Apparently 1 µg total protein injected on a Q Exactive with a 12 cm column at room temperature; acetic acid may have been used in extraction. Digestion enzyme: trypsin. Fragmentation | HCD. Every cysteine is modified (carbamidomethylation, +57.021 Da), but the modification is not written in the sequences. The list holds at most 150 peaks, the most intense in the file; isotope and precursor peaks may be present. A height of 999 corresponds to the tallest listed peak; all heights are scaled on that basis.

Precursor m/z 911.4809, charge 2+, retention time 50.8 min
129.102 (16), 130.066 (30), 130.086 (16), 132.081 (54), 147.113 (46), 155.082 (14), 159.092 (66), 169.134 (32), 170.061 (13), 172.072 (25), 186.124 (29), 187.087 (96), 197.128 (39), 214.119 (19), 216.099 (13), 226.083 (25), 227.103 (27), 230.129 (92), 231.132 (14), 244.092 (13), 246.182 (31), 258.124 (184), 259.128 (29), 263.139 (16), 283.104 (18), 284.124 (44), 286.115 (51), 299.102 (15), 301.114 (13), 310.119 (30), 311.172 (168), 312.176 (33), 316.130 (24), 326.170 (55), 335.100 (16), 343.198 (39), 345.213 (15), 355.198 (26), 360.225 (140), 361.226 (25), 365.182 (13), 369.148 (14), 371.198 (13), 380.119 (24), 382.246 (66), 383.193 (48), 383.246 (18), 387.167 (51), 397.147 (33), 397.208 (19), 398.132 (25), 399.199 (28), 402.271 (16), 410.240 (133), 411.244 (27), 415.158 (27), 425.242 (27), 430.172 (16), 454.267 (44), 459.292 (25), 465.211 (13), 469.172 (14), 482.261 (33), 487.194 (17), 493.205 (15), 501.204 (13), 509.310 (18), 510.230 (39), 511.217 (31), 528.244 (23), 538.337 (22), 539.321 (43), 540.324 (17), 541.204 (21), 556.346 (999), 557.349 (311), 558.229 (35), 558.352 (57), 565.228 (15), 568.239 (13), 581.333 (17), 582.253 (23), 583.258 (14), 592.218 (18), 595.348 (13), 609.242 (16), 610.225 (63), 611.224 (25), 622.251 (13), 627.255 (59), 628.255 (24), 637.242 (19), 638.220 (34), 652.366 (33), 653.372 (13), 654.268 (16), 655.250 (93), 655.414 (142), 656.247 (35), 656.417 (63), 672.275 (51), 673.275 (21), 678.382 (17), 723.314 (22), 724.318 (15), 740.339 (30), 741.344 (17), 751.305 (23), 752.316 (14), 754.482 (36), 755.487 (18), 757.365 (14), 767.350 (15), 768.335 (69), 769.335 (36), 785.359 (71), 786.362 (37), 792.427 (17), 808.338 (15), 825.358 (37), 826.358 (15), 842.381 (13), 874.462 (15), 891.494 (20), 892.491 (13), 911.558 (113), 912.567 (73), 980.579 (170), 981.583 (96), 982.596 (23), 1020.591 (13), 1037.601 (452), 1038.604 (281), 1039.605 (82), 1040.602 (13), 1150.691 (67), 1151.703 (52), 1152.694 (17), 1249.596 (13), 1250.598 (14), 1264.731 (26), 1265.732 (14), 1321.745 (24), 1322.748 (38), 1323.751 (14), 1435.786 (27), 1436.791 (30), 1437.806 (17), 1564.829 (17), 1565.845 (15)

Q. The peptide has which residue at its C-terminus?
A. Lysine, written K.

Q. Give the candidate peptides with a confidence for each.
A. AWENGNIGPEVVPVNVK
Confidence: 99%

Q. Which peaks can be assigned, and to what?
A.
mz,ion
129.10,y1-H2O
130.09,y1-NH3
147.11,y1
155.08,GP internal
159.09,Imm-W
169.13,VP-CO internal
172.07,NG internal
186.12,VN-CO internal
197.13,VP internal
214.12,VN internal
216.10,EN-CO internal
226.08,EN-H2O internal
227.10,PE internal
230.13,a2
231.13,a2 isotope
244.09,EN internal
246.18,y2
258.12,b2
259.13,b2 isotope
283.10,ENG-H2O internal
284.12,GPE internal
286.12,NGN internal
301.11,ENG internal
311.17,PVN internal
312.18,PVN internal isotope
316.13,WE internal
326.17,PEV internal
343.20,y3-NH3
360.23,y3
361.23,y3 isotope
383.19,GPEV internal
387.17,b3
397.21,IGPE internal
399.20,NGNI internal
410.24,VPVN internal
411.24,VPVN internal isotope
415.16,ENGN internal
425.24,PEVV internal
430.17,WEN internal
459.29,y4
487.19,WENG internal
539.32,y5-NH3
540.32,y5-NH3 isotope
541.20,b5-NH3
556.35,y5
557.35,y5 isotope
558.23,b5
558.35,y5 2nd isotope
654.27,b6-H2O
655.25,b6-NH3
655.41,y6
656.42,y6 isotope
672.28,b6
673.28,b6 isotope
754.48,y7
755.49,y7 isotope
757.37,a7
767.35,b7-H2O
768.34,b7-NH3
769.34,b7-NH3 isotope
785.36,b7
786.36,b7 isotope
825.36,b8-NH3
826.36,b8-NH3 isotope
842.38,b8
980.58,y9
981.58,y9 isotope
1037.60,y10
1038.60,y10 isotope
1039.61,y10 2nd isotope
1040.60,y10 3rd isotope
1150.69,y11
1151.70,y11 isotope
1249.60,b12-NH3
1250.60,b12-NH3 isotope
1264.73,y12
1265.73,y12 isotope
1321.75,y13
1322.75,y13 isotope
1323.75,y13 2nd isotope
1435.79,y14
1436.79,y14 isotope
1437.81,y14 2nd isotope
1564.83,y15
1565.85,y15 isotope

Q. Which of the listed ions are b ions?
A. b2, b3, b5, b6, b7 and b8.

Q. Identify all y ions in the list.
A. y1, y2, y3, y4, y5, y6, y7, y9, y10, y11, y12, y13, y14 and y15.

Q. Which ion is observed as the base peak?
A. The ion at m/z 556.346 is y5, corresponding to the last 5 residues (PVNVK), charge 1+.